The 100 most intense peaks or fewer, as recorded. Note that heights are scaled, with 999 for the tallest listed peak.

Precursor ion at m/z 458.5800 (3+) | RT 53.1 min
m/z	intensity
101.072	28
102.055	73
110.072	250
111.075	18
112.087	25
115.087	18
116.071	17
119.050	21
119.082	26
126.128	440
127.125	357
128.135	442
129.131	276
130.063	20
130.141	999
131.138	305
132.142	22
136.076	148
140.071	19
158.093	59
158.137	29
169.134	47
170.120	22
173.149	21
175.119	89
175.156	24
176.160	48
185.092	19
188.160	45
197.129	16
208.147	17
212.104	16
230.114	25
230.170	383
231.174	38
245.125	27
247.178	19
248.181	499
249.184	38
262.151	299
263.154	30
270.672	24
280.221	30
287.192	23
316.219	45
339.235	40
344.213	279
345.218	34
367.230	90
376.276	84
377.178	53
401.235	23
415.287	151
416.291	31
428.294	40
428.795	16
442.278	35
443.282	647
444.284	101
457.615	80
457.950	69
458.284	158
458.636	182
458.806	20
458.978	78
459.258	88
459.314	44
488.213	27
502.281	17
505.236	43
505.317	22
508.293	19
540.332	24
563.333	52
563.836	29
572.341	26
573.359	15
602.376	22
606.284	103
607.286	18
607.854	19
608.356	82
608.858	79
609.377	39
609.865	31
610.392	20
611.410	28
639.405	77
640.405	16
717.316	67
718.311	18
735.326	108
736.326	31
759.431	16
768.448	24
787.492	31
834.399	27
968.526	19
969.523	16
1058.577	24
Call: (tmt)-NVPVETQDSR
P(correct): 0.99
Alternative assignments: none in contention
Modified residues: a TMT 6/10/11-plex tag on the N-terminus
Elemental formula: C54[13C]4H97N16[15N]O21
Intensity explained: 66%
Cleavages seen: 9 of 9
Protein match: Complement C3 (C3, A0ABI8ASK7)
Protein positions: 386-395
Precursor neutral mass: 1372.718 Da
Order not fixed by the main ion series: none
Marked peaks: immonium Q at 101.072; immonium E at 102.055; immonium R-NH3 at 112.087; reporter ion at 126.128; reporter ion at 127.125; reporter ion at 128.135; reporter ion at 129.131; reporter ion at 130.141; reporter ion at 131.138; reporter ion isotope at 132.142; y1-NH3 at 158.093; internal VP-CO at 169.134; y1 at 175.119; internal VP at 197.129; internal TQ-H2O at 212.104; internal TQ at 230.114; whole tag at 230.170; whole tag isotope at 231.174; y2-NH3 at 245.125; y2 at 262.151; y2 isotope at 263.154; a1 at 316.219; b1 at 344.213; b1 isotope at 345.218; y3 at 377.178; a2 at 415.287; a2 isotope at 416.291; b2 at 443.282; b2 isotope at 444.284; y4-NH3 at 488.213; y4 at 505.236; b3 at 540.332; y5 at 606.284; y5 isotope at 607.286; a4 at 611.410; b4 at 639.405; b4 isotope at 640.405; y6-H2O at 717.316; y6 at 735.326; y6 isotope at 736.326; b5 at 768.448; y7 at 834.399

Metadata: The material is from Felis catus. The sample: material: serum. Proteins were cut into peptides with trypsin. Mass spectrometer: Q Exactive.